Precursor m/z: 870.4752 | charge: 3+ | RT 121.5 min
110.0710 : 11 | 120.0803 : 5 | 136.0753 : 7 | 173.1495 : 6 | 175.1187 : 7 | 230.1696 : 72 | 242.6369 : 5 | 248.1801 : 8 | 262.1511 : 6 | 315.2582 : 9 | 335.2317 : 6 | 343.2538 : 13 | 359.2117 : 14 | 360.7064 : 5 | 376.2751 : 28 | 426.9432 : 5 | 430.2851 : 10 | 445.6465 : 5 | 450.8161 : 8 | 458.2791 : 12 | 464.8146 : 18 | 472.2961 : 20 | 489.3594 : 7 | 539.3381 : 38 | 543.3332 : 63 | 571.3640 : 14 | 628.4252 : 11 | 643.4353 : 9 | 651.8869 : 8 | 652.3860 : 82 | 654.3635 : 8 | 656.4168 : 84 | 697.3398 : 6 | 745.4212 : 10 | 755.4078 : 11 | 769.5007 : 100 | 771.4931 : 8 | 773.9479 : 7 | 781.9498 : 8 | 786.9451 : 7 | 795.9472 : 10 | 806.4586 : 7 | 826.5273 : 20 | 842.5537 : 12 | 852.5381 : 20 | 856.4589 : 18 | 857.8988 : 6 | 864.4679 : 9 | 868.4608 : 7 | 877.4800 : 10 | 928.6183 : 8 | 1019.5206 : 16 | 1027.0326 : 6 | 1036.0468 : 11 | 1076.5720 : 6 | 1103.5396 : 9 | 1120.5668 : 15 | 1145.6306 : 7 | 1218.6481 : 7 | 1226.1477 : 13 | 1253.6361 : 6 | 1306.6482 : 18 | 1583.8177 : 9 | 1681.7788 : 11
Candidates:
1) (+229.16)-EVIK(+229.16)PYDWTYTTDYK(+229.16) (99%)
Molecular formula: C115[13C]12H188N21[15N]3O34 | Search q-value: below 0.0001 | Source protein: TIP41-like protein (TIPRL, A0ABI7WIT5) | Protein's organism: Felis catus | Precursor neutral mass: 2608.404 Da | Order not shown by the fragments: P5-D7
Fragment matches: 136.0753: Imm-Y, 230.1696: cleaved tag, 359.2117: b1, 376.2751: y1, 430.2851: a2, 458.2791: b2, 464.8146: b4^2, 539.3381: y2, 571.3640: b3, 652.3860: b7^2, 654.3635: y3, 745.4212: b8^2, 755.4078: y4, 786.9451: b9-18^2, 795.9472: b9^2, 856.4589: y5, 864.4679: parent-18^3, 877.4800: b10^2, 928.6183: b4, 1019.5206: y6, 1027.0326: b13-18^2, 1036.0468: b13^2, 1076.5720: y13^2, 1103.5396: y7-17, 1120.5668: y7, 1306.6482: y8, 1681.7788: y11

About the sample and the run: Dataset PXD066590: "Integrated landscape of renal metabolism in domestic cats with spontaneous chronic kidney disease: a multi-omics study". Organism(s): Felis catus. Experimental condition: material: kidney cortex. Digestion protease: trypsin. MS used: Orbitrap Fusion Lumos.